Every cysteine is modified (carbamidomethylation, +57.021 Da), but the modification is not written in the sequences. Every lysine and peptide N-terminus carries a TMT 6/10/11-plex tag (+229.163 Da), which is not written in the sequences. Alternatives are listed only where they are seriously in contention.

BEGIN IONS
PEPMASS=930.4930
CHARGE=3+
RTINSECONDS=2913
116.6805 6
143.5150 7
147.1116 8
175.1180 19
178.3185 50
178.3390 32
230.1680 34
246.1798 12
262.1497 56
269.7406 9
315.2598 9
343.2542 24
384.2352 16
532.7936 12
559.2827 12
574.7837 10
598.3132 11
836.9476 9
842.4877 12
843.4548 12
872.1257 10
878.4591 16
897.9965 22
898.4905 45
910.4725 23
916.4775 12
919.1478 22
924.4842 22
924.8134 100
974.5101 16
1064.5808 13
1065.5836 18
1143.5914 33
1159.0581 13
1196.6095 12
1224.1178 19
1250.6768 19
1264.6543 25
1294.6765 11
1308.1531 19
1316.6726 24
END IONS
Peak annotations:
m/z 175.1180: y1
m/z 230.1680: cleaved tag
m/z 262.1497: y2
m/z 315.2598: a1
m/z 343.2542: b1
m/z 559.2827: y9^2
m/z 836.9476: b10^2
m/z 842.4877: b5
m/z 924.4842: parent-H2O^3
m/z 924.8134: parent-NH3^3
m/z 974.5101: y14^2
m/z 1143.5914: b15^2
m/z 1159.0581: y17-NH3^2
m/z 1224.1178: y18^2
m/z 1264.6543: b17^2
First choice: LIQEEKENTEQRAEEIESR
Confidence: high
Modifications: only the fixed ones
Explained intensity: 47%
From protein: Liprin-alpha-1 (PPFIA1, Q13136)
Protein positions: 645-663
Species: Homo sapiens
Measured neutral mass: 2788.457 Da

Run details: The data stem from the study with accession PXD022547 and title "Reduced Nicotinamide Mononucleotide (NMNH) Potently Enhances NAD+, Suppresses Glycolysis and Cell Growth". Sampled organism(s): Homo sapiens. The sample: material: cultured cells. The peptides result from digestion with trypsin. Fragmentation: HCD; instrument: Orbitrap Fusion Lumos.